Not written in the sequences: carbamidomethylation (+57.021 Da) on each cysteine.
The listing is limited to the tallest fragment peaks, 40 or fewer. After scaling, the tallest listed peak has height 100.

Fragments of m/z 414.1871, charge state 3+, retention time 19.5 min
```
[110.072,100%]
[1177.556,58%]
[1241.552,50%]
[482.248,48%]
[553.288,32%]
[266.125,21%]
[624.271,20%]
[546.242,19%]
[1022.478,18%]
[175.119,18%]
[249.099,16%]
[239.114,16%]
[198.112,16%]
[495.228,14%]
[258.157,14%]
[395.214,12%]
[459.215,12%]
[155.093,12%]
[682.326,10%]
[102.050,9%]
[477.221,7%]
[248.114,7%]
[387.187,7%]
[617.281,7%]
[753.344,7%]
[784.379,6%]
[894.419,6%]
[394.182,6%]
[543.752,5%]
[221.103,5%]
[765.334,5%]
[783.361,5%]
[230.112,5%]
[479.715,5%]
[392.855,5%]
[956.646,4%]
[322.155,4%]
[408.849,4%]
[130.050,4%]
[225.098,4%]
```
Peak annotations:
| m/z | ion |
|---|---|
| 110.072 | H immonium |
| 175.119 | y(1) |
| 198.112 | y(3)-CH4SO^2 |
| 225.098 | internal SH |
| 230.112 | y(3)^2 |
| 239.114 | b(4)-H2O^2 |
| 248.114 | b(4)^2 |
| 249.099 | b(2)-NH3 |
| 258.157 | y(2)-CH4SO |
| 266.125 | b(2) |
| 322.155 | y(2) |
| 392.855 | p-CH4SO^3 |
| 394.182 | b(3) |
| 395.214 | y(3)-CH4SO |
| 459.215 | y(3) |
| 477.221 | b(4)-H2O |
| 479.715 | y(8)-NH3^2 |
| 482.248 | y(4)-CH4SO |
| 495.228 | b(4) |
| 546.242 | y(4) |
| 617.281 | y(5) |
| 624.271 | b(5) |
| 682.326 | y(6)-CH4SO |
First choice: HQQTEASHM[+15.9949]R
How sure: confident
Modified residues: oxidation on M9; Theoretical neutral mass: 1239.5415 Da; Error: -1.6 ppm; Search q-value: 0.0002; Residues whose order the peaks leave open: H1-Q2

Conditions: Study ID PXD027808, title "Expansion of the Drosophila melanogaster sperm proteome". The sample derives from Drosophila melanogaster. The sample: strain: w1118; material: sperm from seminal vesicles; time: 7 days old; medium: cornmeal medium. The proteins had been digested by trypsin. Data acquired on Q Exactive.